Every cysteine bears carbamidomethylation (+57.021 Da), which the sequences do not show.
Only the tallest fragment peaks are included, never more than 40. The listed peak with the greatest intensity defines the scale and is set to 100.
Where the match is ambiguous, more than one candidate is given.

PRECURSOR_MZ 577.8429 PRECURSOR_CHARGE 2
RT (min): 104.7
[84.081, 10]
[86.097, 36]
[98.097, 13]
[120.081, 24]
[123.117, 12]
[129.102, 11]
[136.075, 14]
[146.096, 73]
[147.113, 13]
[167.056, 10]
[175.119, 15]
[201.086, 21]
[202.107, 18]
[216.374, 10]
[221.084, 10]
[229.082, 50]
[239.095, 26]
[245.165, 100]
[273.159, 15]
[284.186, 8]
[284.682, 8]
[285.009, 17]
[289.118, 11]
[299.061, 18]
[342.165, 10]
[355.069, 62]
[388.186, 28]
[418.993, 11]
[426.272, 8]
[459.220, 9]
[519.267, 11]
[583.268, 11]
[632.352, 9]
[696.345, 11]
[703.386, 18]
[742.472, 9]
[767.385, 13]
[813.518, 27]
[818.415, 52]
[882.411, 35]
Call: (+42.01)-DAIAALGLLQK, 30% / other, 70%
Precursor neutral mass: 1153.671 Da
Peak annotations: immonium K-NH3 (84.081), immonium L/I (86.097), y1-H2O (129.102), y1 (147.113), a2 (201.086), b2 (229.082), b3 (342.165), y8 (813.518)

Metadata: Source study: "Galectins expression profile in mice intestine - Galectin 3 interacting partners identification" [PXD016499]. The analysed material came from Mus musculus. Conditions of this sample: strain: C57BL/6; material: jejunum enterocytes. Protease for the digest: trypsin. Fragmented using HCD.